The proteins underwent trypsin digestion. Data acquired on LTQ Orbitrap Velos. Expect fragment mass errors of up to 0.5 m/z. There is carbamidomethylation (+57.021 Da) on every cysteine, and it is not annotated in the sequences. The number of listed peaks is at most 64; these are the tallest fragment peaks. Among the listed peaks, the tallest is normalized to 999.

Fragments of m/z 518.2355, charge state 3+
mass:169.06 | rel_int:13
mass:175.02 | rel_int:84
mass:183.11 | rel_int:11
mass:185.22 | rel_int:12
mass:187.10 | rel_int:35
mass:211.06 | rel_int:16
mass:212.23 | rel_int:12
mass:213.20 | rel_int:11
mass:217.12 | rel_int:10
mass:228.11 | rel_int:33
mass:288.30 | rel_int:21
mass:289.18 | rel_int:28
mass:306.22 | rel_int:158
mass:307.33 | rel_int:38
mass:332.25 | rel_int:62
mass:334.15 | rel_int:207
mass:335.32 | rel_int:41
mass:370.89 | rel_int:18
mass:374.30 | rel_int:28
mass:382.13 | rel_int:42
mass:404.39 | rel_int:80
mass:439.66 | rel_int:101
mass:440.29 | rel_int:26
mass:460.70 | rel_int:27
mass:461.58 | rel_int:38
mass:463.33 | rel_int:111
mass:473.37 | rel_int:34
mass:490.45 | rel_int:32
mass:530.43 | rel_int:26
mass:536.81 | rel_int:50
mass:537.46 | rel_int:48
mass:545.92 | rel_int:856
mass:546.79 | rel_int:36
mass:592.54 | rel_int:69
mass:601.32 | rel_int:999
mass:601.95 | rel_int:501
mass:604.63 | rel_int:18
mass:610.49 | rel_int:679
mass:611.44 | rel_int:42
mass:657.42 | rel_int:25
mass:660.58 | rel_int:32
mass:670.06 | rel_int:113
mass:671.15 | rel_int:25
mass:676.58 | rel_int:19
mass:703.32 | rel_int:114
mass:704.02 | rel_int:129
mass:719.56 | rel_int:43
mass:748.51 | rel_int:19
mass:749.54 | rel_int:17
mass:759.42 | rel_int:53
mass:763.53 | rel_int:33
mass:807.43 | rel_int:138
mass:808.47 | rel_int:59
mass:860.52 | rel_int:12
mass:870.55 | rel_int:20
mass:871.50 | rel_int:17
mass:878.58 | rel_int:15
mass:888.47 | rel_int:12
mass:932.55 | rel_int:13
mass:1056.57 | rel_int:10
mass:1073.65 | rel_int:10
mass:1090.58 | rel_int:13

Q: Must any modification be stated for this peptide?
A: No, there is none to report.

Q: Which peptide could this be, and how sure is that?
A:
* FWEPDDSTKDGQK [0.99]

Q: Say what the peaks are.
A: 306.22 -> a(2), 332.25 -> y(3), 334.15 -> b(2), 382.13 -> y(7)(2+), 439.66 -> y(8)(2+) or b(7)(2+), 463.33 -> b(3), 536.81 -> y(10)-18(2+), 545.92 -> y(10)(2+), 601.32 -> y(11)-18(2+), 610.49 -> y(11)(2+), 657.42 -> b(5)-18, 703.32 -> y(12)(2+), 704.02 -> b(12)(2+), 763.53 -> y(7), 1090.58 -> y(10)

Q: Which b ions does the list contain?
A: b2, b3 and b12.

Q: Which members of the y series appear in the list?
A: y3, y7, y10, y11 and y12.